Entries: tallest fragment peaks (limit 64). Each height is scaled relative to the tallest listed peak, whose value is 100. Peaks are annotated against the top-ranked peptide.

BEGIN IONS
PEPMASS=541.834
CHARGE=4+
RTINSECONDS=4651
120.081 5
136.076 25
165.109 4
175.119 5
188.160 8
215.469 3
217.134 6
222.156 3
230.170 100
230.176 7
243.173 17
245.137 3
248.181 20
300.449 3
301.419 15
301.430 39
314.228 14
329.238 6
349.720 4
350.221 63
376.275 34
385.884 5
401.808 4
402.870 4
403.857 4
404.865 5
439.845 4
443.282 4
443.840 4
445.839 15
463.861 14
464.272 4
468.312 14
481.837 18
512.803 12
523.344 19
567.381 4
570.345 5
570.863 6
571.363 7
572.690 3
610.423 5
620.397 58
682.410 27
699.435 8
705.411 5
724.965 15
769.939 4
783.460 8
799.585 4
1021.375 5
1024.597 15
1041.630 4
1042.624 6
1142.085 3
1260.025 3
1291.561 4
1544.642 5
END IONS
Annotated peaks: 376.275 y1 | 523.344 y2 | 620.397 y3 | 783.460 y4 | 570.863 y5++ | 329.238 b1 | 243.173 b2++ | 699.435 b4 | 350.221 b4++ | 1024.597 b7 | 512.803 b7++ | 468.312 b2-NH3 | 567.381 b3-NH3 | 682.410 b4-NH3 | 570.345 int. PDK[+229.1629] | 120.081 F immonium | 136.076 Y immonium | 230.170 whole tag | 571.363 y5++ isotope
Match: [+229.1629]-VRVDLPDK[+229.1629]YPFK[+229.1629]
Confidence: 0.99
Elemental formula: C94[13C]12H169N20[15N]3O24
Calculated monoisotopic mass: 2163.3024 Da
Bond coverage: 8 of 11
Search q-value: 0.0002
Source protein: Ubiquitin-conjugating enzyme E2 H (Ube2h, P62257)
Organism: Mus musculus
Observed mass: 2163.307 Da
Order not shown by the fragments: V3-D4, L5-D7

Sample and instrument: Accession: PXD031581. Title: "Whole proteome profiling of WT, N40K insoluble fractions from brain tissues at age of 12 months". The sample was taken from Mus musculus. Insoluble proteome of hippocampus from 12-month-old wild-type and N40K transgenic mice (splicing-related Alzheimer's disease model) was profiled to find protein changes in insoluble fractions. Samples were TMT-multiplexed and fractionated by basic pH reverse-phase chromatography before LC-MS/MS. Experimental condition: run type: fraction series; material: hippocampus; time: 12 months of age; extract: RIPA-insoluble fraction (8 M urea, 2% SDS); tmt mix: wild type and N40K transgenic; fraction: 30. The protease here was trypsin. Fragmentation by HCD; spectra measured on Q Exactive HF.